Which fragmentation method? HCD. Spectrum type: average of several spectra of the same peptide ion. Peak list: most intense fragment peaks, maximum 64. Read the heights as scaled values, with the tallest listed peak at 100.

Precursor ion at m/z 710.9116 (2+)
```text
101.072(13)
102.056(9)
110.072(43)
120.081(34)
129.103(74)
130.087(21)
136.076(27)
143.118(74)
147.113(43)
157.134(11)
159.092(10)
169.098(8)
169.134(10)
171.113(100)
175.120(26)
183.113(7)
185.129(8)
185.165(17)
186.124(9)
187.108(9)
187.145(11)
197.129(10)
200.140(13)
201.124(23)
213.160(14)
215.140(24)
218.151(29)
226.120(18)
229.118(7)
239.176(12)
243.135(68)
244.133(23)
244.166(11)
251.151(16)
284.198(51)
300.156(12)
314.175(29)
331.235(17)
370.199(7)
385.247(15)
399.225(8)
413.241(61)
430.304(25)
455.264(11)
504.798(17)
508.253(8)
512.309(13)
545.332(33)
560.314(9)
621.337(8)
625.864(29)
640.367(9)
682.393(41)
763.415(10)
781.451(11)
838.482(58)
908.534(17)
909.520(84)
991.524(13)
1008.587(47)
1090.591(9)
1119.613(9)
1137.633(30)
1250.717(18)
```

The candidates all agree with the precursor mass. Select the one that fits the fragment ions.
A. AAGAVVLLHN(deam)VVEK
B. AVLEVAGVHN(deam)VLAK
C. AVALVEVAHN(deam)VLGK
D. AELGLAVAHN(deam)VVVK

The answer is B.

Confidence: very strong, 99%
Fragment assignments: 171.113 (b2), 909.520 (y9), 129.103 (y1-H2O), 143.118 (a2), 243.135 (int LE), 413.241 (b4), 838.482 (y8), 284.198 (b3), 1008.587 (y10), 110.072 (immonium H), 147.113 (y1), 682.393 (y6), 545.332 (y5), 1137.633 (y11), 218.151 (y2), 625.864 (y12 2+), 430.304 (y4), 215.140 (int LE-CO), 244.133 (int LE iso1), 201.124 (y2-NH3), 130.087 (y1-NH3), 1250.717 (y12), 504.798 (y10 2+), 185.165 (int VL-CO), 331.235 (y3), 385.247 (a4), 213.160 (int VL), 200.140 (y2-H2O), 512.309 (b5), 991.524 (b10), 300.156 (int EVA), 455.264 (y9 2+), 157.134 (int LA-CO), 560.314 (y11-H2O 2+), 1090.591 (b11), 102.056 (immonium E), 1119.613 (y11-H2O), 640.367 (b7), 185.129 (int LA), 399.225 (int N(deam)VLA), 229.118 (int EV)